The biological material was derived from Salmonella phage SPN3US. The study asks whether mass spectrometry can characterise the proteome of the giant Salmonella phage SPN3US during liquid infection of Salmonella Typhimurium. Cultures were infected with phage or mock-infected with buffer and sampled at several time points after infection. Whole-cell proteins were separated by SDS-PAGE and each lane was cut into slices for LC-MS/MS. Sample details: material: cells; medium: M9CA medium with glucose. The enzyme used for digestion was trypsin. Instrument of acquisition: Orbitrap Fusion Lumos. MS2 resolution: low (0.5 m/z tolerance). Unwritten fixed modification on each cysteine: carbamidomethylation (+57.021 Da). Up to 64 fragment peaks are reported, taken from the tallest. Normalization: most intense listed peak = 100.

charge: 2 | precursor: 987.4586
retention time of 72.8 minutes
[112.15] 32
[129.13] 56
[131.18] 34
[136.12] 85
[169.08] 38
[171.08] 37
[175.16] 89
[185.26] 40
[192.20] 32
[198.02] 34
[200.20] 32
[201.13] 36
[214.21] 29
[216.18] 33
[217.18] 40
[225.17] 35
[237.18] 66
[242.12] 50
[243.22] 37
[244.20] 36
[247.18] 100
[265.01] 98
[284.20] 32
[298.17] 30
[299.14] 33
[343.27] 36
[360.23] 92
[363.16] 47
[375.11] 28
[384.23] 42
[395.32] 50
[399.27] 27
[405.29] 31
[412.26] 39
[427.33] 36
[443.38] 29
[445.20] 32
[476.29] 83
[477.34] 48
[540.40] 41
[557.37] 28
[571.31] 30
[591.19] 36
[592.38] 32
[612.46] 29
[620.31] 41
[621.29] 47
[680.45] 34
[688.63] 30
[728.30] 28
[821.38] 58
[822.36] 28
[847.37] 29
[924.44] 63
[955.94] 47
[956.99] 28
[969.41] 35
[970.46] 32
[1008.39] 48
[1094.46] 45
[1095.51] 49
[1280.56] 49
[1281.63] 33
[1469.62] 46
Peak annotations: y1 (175.16); a2 (237.18); b2-H2O (247.18); b2 (265.01); b3-H2O (360.23); y3 (363.16); y4 (476.29); y5 (591.19); y10++ (612.46); y7 (821.38); y7 iso1 (822.36); y9 (1094.46); y11 (1280.56); y11 iso1 (1281.63)
Putative peptide: YTLQSTGESWTEDLSTR
ID confidence: 99%
Other possibilities: none
PTMs: none
Formula: C84H128N22O33
Calculated monoisotopic mass: 1972.9014 Da
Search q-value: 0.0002
Protein match: Uncharacterized protein (SPN3US_0170, G5DER3)
Species: Salmonella phage